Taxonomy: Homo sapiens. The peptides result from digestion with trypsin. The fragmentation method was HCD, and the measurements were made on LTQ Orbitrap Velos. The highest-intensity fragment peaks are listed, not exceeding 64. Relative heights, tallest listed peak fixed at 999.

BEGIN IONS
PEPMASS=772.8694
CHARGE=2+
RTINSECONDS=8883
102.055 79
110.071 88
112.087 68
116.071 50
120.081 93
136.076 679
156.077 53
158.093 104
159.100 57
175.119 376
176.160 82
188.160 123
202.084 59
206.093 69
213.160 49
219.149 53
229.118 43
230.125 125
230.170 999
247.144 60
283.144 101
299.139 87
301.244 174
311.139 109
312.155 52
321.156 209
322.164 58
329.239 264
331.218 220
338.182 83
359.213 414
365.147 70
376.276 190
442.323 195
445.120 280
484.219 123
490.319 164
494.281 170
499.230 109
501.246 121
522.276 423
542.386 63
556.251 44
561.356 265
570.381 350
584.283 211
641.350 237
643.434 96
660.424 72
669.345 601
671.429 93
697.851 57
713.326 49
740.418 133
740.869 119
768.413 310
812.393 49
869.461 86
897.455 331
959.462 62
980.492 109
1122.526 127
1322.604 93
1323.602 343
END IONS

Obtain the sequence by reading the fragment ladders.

Charge 2+ and m/z 772.8694 put the neutral mass of the precursor at 1543.724 Da.

From a start of water plus a proton (19.018), the y ions read from the C-terminal end:
y1 175.119: +156.101 = R
y2 338.182: +163.063 = Y
y3 501.246: +163.064 = Y
MH+ exceeds the last y ion by 1043.49, corresponding to residues not identified by this step

Reading from the N-terminal end, the b series starts at a proton (1.007):
b1 359.213: +358.206 = E with the terminal +229.16
b2 522.276: +163.063 = Y
b3 669.345: +147.069 = F
b4 768.413: +99.068 = V
b5 897.455: +129.042 = E

The complement of y 501.246 lies 147.04 from b 897.455: M(+15.99)

With a calculated mass of 1543.722 Da, [+229.1629]-EYFVEM[+15.9949]YYR is the matched peptide.

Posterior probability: 99%
Ions assigned:
230.170: cleaved tag
136.076: imm. Y
669.345: b3
522.276: b2
359.213: b1
175.119: y1
897.455: b5
768.413: b4
641.350: a3
331.218: a1
584.283: y4-CH4SO
321.156: y2-NH3
494.281: a2
740.418: a4
1122.526: y8-CH4SO
484.219: y3-NH3
501.246: y3
740.869: precursor-CH4SO 2+
311.139: internal YF
980.492: b6-CH4SO
158.093: y1-NH3
283.144: internal YF-CO
120.081: imm. F
869.461: a5
338.182: y2
102.055: imm. E
112.087: imm. R-NH3
959.462: y7-CH4SO
247.144: internal FV
219.149: internal FV-CO
812.393: y6-CH4SO
713.326: y5-CH4SO
229.118: internal VE